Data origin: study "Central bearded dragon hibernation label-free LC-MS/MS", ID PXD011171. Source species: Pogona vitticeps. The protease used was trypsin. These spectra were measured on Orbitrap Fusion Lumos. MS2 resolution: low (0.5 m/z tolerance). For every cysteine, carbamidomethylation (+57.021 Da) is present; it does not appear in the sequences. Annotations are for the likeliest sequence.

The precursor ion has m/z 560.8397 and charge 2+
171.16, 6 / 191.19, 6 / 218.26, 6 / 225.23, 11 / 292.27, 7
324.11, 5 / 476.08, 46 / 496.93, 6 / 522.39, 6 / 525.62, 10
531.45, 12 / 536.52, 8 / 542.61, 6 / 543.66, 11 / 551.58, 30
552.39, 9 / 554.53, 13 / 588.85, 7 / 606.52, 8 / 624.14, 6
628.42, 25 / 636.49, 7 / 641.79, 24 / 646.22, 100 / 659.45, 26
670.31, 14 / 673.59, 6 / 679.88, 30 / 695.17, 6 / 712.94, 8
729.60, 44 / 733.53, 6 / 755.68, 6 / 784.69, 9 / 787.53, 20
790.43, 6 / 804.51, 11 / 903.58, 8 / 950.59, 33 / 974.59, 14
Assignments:
ion	m/z
y(2) +AK	218.26
y(5) +AEL	531.45
y(6) +K	659.45
y(7) +K	787.53
y(8) +Y	950.59
y(8)++	476.08
y(9)++ +V	525.62
b(2) +AV	171.16
b(7)	790.43
b(8) +L	903.58
b(9) +A	974.59
Best candidate: AVYKKAELAK (0.99)
Chemical formula: C52H89N13O14; Error: -0.3 ppm; Bonds covered: 8 of 9; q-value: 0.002; Protein: Microtubule-associated protein (MAP2, A0A6J0SJ26); Residues: 1585-1594; Taxon: Pogona vitticeps; Neutral mass: 1119.665 Da; Order taken from the database: A6-E7